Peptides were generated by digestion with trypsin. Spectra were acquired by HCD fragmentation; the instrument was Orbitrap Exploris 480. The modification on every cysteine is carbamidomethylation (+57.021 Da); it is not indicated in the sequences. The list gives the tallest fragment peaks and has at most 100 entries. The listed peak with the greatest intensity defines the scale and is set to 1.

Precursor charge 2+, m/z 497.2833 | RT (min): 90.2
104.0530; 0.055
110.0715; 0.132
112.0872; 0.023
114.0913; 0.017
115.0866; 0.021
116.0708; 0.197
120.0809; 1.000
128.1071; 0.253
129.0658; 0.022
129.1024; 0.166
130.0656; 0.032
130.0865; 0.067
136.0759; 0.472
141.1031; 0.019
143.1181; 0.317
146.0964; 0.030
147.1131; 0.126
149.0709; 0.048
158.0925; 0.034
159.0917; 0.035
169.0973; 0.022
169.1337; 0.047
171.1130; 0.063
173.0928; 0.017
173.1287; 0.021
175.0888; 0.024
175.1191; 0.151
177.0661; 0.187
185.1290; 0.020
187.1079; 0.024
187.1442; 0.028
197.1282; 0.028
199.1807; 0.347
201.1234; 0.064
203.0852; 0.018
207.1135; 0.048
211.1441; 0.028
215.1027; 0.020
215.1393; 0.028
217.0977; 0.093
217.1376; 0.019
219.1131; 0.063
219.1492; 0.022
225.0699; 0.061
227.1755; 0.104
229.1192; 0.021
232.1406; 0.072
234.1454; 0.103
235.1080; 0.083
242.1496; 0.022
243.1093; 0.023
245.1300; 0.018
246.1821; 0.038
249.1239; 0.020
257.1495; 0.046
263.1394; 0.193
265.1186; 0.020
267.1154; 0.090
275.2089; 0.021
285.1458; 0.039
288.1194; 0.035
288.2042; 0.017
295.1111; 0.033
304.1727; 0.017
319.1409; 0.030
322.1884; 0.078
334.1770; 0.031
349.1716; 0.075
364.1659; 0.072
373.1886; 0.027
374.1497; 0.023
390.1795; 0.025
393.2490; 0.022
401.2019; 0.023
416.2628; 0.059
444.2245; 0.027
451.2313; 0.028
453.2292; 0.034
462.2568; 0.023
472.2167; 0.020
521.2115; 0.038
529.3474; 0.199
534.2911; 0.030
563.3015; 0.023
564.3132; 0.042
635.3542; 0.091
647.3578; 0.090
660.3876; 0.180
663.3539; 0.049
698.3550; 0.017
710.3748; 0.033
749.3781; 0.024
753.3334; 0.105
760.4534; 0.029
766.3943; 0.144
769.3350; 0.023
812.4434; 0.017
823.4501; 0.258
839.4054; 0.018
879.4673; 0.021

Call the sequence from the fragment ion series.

The uncharged mass of the precursor at m/z 497.2833 (2+) is 992.552 Da.

The y series goes from the C-terminus, and its starting value is water plus a proton (19.018):
y1 175.1191: +156.1013 = R
y2 288.2042: +113.0851 = L/I
y3 416.2628: +128.0586 = Q
y4 529.3474: +113.0846 = L/I
y5 660.3876: +131.0402 = M
y6 823.4501: +163.0625 = Y
Final y -> MH+: 170.11 = a mass that would fit A + V, or G + L/I

b-ion ladder, read starting at the N-terminus, from a single proton (1.007):
b2 171.1130: +170.1057 = a mass that would fit A + V, or G + L/I
b3 334.1770: +163.0640 = Y

So far the sequence reads [170.1057]YMLQLR, with masses in place of the unread parts. Each L may be isoleucine.

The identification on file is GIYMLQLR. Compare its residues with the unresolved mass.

- GI: calculated 170.106, observed 170.1057
Total: 992.548 Da calculated, 992.552 Da from the precursor.

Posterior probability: 0.99
Fragment assignments: 175.1191 is y(1) +R, 288.2042 is y(2) +L, 416.2628 is y(3) +Q, 529.3474 is y(4) +L, 660.3876 is y(5) +M, 823.4501 is y(6) +Y, 171.1130 is b(2) +GI, 334.1770 is b(3) +Y, 158.0925 is y(1)-17, 143.1181 is a(2), 373.1886 is int MLQ, 104.0530 is imm M, 112.0872 is imm R-17, 136.0759 is imm Y